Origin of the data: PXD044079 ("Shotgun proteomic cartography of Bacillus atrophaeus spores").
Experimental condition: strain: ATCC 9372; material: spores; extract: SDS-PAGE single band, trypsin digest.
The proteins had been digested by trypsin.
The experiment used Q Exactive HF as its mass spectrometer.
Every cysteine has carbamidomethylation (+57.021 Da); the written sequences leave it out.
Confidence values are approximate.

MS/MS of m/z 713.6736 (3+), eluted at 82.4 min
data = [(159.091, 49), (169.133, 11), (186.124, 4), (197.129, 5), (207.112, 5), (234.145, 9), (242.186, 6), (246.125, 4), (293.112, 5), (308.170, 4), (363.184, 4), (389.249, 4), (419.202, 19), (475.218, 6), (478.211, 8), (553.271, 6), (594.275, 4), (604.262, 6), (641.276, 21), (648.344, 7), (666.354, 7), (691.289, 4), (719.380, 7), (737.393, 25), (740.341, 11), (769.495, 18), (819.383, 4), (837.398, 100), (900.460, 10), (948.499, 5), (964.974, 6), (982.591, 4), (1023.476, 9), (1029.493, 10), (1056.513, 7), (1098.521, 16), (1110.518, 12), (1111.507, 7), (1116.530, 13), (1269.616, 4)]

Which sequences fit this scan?
LGHTGSIAYESWPVYDESK, high, 99%

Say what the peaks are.
159.091 imm W, 169.133 int(PV-CO), 197.129 int(PV), 234.145 y2, 293.112 int(YE), 308.170 b3, 363.184 y3, 419.202 y7^2, 475.218 int(PVYD), 478.211 y4, 553.271 b6, 604.262 int(PVYDE), 641.276 y5, 648.344 b7-H2O, 666.354 b7, 691.289 int(PVYDES), 719.380 b8-H2O, 737.393 b8, 740.341 y6, 819.383 y7-H2O, 837.398 y7, 900.460 b9, 1023.476 y8, 1029.493 b10, 1098.521 b11-H2O, 1110.518 y9, 1116.530 b11

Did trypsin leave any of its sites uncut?
No site was missed.

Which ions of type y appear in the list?
y2, y3, y4, y5, y6, y7, y8 and y9.

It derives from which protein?
Leucine--tRNA ligase (leuS, A0ABM5M0D6), residues 720 to 738.